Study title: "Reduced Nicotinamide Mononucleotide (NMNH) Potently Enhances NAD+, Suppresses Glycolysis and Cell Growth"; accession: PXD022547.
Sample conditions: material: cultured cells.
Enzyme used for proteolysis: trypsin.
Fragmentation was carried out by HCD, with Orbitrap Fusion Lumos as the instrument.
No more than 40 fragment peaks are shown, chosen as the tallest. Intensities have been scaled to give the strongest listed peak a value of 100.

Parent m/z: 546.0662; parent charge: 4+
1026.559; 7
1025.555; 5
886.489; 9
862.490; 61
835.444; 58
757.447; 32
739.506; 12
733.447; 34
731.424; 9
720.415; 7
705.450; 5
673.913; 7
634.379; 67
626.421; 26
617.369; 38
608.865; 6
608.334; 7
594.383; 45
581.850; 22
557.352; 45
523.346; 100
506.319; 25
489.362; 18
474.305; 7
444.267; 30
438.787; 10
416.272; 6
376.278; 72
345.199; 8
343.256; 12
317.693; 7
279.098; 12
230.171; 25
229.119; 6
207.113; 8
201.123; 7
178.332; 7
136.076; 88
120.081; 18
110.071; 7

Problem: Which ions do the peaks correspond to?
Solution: y(1)+ = 376.278; y(2)+ = 489.362; y(3)+ = 626.421; y(4)+ = 739.506; y(5)++ = 438.787; y(6)++ = 474.305; y(8)++ = 581.850; y(9)++ = 617.369; y(10)++ = 673.913; y(11)++ = 731.424; b(1)+ = 345.199; b(2)+ = 444.267; b(3)+ = 557.352; b(4)+ = 720.415; b(5)+ = 835.444; a(2)+ = 416.272; int(DI-CO) = 201.123; int(DI) = 229.119; int(YD) = 279.098; imm. H = 110.071; imm. Y = 136.076; cleaved tag = 230.171

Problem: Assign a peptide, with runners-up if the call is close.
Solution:
* (tmt)-DVIYDIASQAHLHLK(tmt) 99%

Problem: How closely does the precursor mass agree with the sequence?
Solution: With a calculated m/z of 546.0663, the error comes to -0.1 ppm.

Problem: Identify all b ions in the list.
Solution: b1, b2, b3, b4 and b5.

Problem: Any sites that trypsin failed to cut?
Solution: There are none.